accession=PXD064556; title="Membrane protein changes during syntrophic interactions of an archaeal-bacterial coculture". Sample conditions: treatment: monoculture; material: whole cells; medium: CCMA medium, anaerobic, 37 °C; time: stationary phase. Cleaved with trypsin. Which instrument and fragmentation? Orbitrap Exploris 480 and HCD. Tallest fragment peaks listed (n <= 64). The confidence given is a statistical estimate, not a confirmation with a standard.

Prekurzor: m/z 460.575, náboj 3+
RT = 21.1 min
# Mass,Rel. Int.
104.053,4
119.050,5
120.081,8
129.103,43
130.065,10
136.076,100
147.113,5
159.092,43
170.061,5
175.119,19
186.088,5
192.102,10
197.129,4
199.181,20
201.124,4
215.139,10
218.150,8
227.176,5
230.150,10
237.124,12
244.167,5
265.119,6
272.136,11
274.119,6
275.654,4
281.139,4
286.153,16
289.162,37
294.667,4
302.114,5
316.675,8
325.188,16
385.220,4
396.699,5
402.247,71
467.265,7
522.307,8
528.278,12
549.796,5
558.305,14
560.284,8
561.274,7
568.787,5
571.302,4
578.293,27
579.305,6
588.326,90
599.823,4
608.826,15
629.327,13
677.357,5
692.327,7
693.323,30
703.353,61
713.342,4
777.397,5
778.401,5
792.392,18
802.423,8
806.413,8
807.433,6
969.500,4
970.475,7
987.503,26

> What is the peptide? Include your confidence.
YTKGQVDWLNR - 99%

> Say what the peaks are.
175.119  y1
289.162  y2
402.247  y3
588.326  y4
294.667  y4(2+)
703.353  y5
802.423  y6
987.503  y8
558.305  y9(2+)
608.826  y10(2+)
265.119  b2
578.293  b5
677.357  b6
792.392  b7
396.699  b7(2+)
272.136  y2-17
385.220  y3-17
571.302  y4-17
286.153  y4-17(2+)
969.500  y8-18
970.475  y8-17
599.823  y10-18(2+)
560.284  b5-18
281.139  b5-17(2+)
237.124  a2
186.088  GQ internal
230.150  TK internal
274.119  DW-28 internal
302.114  DW internal
136.076  immonium Y
159.092  immonium W

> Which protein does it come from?
Translation initiation factor 1A (eif1a, Q6LZM1, Methanococcus maripaludis), residues 86 to 96.